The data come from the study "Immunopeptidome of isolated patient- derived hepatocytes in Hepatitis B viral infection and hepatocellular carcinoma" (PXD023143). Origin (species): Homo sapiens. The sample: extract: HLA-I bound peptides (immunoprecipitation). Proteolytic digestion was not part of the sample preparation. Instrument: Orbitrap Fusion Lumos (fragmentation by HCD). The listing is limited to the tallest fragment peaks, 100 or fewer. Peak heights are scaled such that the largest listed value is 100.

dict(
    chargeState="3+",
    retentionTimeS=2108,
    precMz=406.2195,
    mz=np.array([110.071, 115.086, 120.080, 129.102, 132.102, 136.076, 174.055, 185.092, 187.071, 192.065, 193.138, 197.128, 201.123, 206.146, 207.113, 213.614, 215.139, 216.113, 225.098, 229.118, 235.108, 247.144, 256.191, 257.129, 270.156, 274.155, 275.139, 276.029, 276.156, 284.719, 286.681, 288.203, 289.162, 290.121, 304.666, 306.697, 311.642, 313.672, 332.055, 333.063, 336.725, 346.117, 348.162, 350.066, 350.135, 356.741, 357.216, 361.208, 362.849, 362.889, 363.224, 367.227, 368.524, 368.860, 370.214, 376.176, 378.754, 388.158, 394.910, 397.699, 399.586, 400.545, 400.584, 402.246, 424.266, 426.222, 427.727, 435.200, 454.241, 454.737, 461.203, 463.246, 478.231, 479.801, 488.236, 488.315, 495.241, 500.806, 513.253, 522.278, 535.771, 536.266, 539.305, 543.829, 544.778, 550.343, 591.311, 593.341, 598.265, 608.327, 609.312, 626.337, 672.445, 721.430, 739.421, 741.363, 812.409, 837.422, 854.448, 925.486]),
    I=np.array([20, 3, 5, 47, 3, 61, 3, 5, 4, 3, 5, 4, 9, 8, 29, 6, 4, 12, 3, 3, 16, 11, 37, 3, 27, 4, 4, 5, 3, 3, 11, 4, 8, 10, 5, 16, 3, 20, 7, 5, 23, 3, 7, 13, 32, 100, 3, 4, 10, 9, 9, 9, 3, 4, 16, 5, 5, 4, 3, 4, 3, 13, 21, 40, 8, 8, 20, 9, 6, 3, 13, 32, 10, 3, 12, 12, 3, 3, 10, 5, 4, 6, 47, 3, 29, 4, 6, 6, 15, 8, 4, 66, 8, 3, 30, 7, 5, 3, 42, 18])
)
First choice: KYADLSHNRL - almost certain, 99%
Elemental formula: C53H85N17O16
Calculated mass: 1215.6360 Da
Precursor mass error: +0.5 ppm
Explained intensity: 54%
Bonds covered: 9 of 9
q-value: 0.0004
From protein: Arginine--tRNA ligase, cytoplasmic (RARS1, P54136)
Protein's organism: Homo sapiens
Measured neutral mass: 1215.637 Da
Order not fixed by the main ion series: none
Fragment ions: {"y1": 132.102, "y2": 288.203, "y3": 402.246, "y4": 539.305, "y4++": 270.156, "y5": 626.337, "y5++": 313.672, "y6": 739.421, "y6++": 370.214, "y7": 854.448, "y7++": 427.727, "y8": 925.486, "y8++": 463.246, "y9++": 544.778, "b4": 478.231, "b5": 591.311, "y4-NH3": 522.278, "y5-H2O": 608.327, "y5-NH3": 609.312, "y5-H2O++": 304.666, "y6-H2O++": 361.208, "y7-NH3": 837.422, "y8-H2O++": 454.241, "y8-NH3++": 454.737, "y9-H2O++": 535.771, "y9-NH3++": 536.266, "b2-H2O": 274.155, "b2-NH3": 275.139, "b4-NH3": 461.203, "precursor-NH3+++": 400.545, "AD internal": 187.071, "LS internal": 201.123, "YA-CO internal": 207.113, "SH internal": 225.098, "DL internal": 229.118, "YA internal": 235.108, "YAD internal": 350.135, "SHNR internal": 495.241, "immonium H": 110.071, "immonium Y": 136.076}